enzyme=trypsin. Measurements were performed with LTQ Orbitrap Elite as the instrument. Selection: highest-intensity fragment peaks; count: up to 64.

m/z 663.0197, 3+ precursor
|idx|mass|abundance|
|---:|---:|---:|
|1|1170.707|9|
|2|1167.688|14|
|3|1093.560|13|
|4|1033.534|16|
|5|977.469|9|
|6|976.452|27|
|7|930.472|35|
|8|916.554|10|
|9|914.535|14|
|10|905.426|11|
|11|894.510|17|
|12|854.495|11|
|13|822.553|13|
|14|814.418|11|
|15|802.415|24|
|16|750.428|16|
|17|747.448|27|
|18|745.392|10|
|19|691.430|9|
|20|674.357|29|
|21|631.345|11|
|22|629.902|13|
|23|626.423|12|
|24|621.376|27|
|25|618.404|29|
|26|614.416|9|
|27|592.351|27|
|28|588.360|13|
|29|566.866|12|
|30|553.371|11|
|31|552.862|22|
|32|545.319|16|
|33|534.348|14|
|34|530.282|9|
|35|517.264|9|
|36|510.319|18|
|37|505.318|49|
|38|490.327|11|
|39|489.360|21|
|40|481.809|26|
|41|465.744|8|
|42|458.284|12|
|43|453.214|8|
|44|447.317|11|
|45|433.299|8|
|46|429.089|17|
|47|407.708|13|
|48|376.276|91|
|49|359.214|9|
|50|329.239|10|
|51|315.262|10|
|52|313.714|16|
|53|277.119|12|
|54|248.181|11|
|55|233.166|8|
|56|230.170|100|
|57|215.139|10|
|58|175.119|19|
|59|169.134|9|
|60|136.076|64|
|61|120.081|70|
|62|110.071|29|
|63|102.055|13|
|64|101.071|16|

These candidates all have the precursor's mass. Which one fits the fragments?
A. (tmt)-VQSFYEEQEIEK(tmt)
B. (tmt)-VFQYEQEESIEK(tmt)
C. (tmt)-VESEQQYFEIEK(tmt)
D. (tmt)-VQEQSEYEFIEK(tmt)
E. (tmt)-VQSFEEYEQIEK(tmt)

(tmt)-VESEQQYFEIEK(tmt), candidate C. Matched b and y ions: 5 for A, 4 for B, 11 for C, 6 for D and 4 for E.

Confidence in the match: very strong, 99%
Peak labels:
m/z 101.071: Q immonium
m/z 102.055: E immonium
m/z 120.081: F immonium
m/z 136.076: Y immonium
m/z 230.170: tag ion
m/z 329.239: b1
m/z 376.276: y1
m/z 458.284: b2
m/z 505.318: y2
m/z 545.319: b3
m/z 618.404: y3
m/z 674.357: b4
m/z 747.448: y4
m/z 802.415: b5
m/z 894.510: y5
m/z 930.472: b6